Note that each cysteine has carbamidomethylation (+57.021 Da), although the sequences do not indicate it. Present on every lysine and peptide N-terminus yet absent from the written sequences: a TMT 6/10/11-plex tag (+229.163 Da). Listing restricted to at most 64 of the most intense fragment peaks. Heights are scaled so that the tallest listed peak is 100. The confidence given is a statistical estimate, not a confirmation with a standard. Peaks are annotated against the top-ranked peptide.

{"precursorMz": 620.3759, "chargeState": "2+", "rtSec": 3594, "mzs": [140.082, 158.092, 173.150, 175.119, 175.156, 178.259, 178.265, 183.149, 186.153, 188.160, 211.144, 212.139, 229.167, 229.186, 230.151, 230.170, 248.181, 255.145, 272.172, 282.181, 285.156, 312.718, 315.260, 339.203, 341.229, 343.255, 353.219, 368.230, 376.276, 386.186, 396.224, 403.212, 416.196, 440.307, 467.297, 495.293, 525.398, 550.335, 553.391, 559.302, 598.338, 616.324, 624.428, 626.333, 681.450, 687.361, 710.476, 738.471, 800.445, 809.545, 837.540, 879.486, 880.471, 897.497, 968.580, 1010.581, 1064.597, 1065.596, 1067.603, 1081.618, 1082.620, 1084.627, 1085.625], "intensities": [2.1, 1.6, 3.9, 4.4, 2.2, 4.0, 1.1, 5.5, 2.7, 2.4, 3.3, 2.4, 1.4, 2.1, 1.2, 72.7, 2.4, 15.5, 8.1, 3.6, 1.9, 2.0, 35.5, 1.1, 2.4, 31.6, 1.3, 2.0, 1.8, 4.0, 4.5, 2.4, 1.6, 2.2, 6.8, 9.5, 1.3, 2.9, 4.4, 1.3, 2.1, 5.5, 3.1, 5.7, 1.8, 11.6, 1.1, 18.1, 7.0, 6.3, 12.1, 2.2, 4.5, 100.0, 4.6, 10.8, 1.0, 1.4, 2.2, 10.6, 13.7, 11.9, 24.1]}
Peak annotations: 158.092 y1-NH3 | 175.119 y1 | 183.149 int PL-CO | 211.144 int PL | 230.170 cleaved tag | 255.145 y2-NH3 | 272.172 y2 | 282.181 int PLA | 285.156 int AGGV | 315.260 a1 | 339.203 int PLAG | 343.255 b1 | 386.186 y3-NH3 | 396.224 int PLAGG | 403.212 y3 | 440.307 b2 | 495.293 int PLAGGV | 525.398 a3 | 553.391 b3 | 559.302 y5 | 616.324 y6 | 624.428 b4 | 681.450 b5 | 687.361 y7 | 710.476 a6 | 738.471 b6 | 800.445 y8 | 809.545 a7 | 837.540 b7 | 880.471 y9-NH3 | 897.497 y9 | 968.580 b8
Proposed sequence: LPLAGGVMPR
ID confidence: confident
Molecular formula: C53[13C]4H99N14[15N]O13S
Precursor mass error: +0.0 ppm
Matched intensity: 74%
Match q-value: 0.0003
Protein match: Galectin (Lgals3, A0A8C2MX39)
Residues: 131-140
Species: Cricetulus griseus

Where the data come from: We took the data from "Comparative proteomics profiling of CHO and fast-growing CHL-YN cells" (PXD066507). The analysed material came from Cricetulus griseus. Conditions of this sample: tmt channels: CHO-K1-IgG cells, CHL-YN-IgG cells, lung tissue (triplicates); fraction: 23. Proteins were subjected to digestion with trypsin. Acquisition details: instrument Orbitrap Fusion Lumos, fragmentation HCD.